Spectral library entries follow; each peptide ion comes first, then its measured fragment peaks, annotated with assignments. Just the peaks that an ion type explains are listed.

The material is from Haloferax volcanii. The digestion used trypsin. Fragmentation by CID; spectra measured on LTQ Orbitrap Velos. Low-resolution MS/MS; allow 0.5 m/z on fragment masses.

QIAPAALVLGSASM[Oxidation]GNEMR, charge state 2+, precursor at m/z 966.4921
464.33   15% = b5-NH3
535.30   13% = b6-NH3
606.41   17% = y5
648.46   13% = b7-NH3
753.37   17% = y6
764.59   15% = b8
810.48   12% = y16^2
840.32   32% = y7
846.05   19% = y17^2
860.67   10% = b9-NH3
877.56   29% = b9
911.40   16% = y8
934.50   21% = b10
998.44   19% = y9
1055.52   100% = y10
1056.49   10% = y10 13C
1092.68   14% = b12
1168.57   62% = y11
1169.59   12% = y11 13C
1267.69   17% = y12
1268.62   11% = y12 13C
1380.74   14% = y13
1619.92   31% = y16
Chance of being right: 85%
Competing matches: QIAPAALVLGSASMGNEM[Oxidation]R - 15%